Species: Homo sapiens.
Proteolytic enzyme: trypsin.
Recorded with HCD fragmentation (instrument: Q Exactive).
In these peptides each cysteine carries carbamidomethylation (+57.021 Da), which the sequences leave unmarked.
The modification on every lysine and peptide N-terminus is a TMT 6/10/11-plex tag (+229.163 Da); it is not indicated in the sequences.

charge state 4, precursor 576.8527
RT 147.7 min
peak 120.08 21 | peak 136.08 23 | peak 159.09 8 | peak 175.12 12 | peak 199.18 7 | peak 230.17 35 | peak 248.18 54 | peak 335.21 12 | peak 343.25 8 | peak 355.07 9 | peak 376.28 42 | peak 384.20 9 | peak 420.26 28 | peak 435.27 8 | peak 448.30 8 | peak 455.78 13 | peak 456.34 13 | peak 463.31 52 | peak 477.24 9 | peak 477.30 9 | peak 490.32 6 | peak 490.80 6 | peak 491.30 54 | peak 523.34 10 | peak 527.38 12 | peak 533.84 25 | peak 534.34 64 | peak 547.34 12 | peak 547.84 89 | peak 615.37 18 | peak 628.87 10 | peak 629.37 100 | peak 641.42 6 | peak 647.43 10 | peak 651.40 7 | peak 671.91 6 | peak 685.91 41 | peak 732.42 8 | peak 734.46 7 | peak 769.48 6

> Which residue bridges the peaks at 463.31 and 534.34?
Here the gap is 71.03, a match for alanine (A) with its residue mass of 71.04.

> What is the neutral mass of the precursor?
Computed: 2303.382 Da. Method: (m/z − 1.00728) × 4.

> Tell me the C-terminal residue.
Lysine, i.e. K.

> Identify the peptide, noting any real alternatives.
HKDAAIYLVTSLASK (prob. 99%)

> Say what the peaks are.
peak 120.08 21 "unknown" | peak 136.08 23 "imm(Y)" | peak 159.09 8 "unknown" | peak 175.12 12 "unknown" | peak 199.18 7 "unknown" | peak 230.17 35 "cleaved tag" | peak 248.18 54 "unknown" | peak 335.21 12 "unknown" | peak 343.25 8 "unknown" | peak 355.07 9 "unknown" | peak 376.28 42 "y1" | peak 384.20 9 "unknown" | peak 420.26 28 "b3++" | peak 435.27 8 "unknown" | peak 448.30 8 "unknown" | peak 455.78 13 "b4++" | peak 456.34 13 "unknown" | peak 463.31 52 "y2" | peak 477.24 9 "unknown" | peak 477.30 9 "unknown" | peak 490.32 6 "unknown" | peak 490.80 6 "unknown" | peak 491.30 54 "b5++" | peak 523.34 10 "unknown" | peak 527.38 12 "unknown" | peak 533.84 25 "unknown" | peak 534.34 64 "y3" | peak 547.34 12 "unknown" | peak 547.84 89 "b6++" | peak 615.37 18 "unknown" | peak 628.87 10 "unknown" | peak 629.37 100 "b7++" | peak 641.42 6 "unknown" | peak 647.43 10 "y4" | peak 651.40 7 "unknown" | peak 671.91 6 "unknown" | peak 685.91 41 "b8++" | peak 732.42 8 "unknown" | peak 734.46 7 "y5" | peak 769.48 6 "unknown"

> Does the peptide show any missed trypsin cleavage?
n = 1; after K2.

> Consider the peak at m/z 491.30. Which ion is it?
The ion observed at m/z 491.30 is b5++. It represents the first 5 residues (HKDAA), charge 2+.